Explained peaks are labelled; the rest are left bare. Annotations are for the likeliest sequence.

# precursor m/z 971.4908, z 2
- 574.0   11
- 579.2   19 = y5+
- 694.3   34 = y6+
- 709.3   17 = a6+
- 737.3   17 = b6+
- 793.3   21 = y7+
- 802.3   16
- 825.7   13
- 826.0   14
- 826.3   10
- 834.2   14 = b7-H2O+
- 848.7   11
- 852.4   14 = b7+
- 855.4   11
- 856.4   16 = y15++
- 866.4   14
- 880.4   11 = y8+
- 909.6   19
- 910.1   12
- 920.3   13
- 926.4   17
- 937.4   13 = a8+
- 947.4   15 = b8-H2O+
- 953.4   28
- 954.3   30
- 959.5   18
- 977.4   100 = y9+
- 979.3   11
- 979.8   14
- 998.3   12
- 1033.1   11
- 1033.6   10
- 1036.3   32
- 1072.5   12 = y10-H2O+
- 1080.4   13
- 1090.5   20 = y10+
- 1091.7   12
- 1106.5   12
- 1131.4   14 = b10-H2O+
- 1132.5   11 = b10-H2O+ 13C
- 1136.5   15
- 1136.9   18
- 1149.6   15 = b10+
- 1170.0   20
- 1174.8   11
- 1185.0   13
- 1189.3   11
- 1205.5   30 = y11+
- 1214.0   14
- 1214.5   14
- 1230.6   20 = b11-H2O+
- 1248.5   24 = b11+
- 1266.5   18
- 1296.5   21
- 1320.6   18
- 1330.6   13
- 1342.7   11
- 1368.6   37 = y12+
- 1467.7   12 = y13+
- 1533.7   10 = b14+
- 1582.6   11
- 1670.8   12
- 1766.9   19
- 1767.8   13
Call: VMMLVYDLPSVN[+0.9840]GIYAR (near certain)
Chemical formula: C88H140N20O25S2 | Precursor mass error: -3.6 ppm | Share of listed intensity explained: 45% | Cleavages seen: 11 of 16 | Observed mass: 1940.967 Da | Order not shown by the fragments: V1-M2, M3-L4, G13-I14, Y15-R17

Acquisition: Sampled organism(s): Rhizobium cf. leguminosarum. Recorded for this sample: material: whole cell lysate; treatment: sulfoquinovose. Enzymatic digestion was performed using trypsin. Instrument: LTQ Orbitrap Elite (fragmentation by CID). Low-resolution MS/MS; allow 0.5 m/z on fragment masses.